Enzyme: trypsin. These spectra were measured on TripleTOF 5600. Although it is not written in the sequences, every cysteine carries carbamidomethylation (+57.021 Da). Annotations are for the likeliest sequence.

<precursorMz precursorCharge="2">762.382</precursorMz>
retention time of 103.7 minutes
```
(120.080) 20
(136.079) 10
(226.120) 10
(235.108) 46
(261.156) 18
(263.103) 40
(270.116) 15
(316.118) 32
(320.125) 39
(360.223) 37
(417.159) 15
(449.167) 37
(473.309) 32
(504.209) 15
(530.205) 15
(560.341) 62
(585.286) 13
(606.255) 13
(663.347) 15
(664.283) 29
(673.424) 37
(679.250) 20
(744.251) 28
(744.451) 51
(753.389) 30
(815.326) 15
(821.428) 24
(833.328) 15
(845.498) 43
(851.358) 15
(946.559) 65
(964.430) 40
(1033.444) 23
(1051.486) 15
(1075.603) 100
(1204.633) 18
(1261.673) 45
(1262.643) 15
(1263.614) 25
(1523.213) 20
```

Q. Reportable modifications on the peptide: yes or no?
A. Negative.

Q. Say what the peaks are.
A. {"120.080": "imm(F)", "235.108": "a2", "261.156": "y2", "263.103": "b2", "320.125": "b3", "360.223": "y3", "417.159": "internal GEET", "449.167": "b4", "473.309": "y4", "560.341": "y5", "673.424": "y6", "679.250": "b6", "833.328": "b8-H2O", "946.559": "y9", "964.430": "b9", "1033.444": "b10-H2O", "1075.603": "y10", "1204.633": "y11", "1261.673": "y12", "1263.614": "b12"}

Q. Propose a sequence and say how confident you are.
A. DFGEETTALSIVNK, 99%

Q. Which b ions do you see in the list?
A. b2, b3, b4, b6, b9 and b12.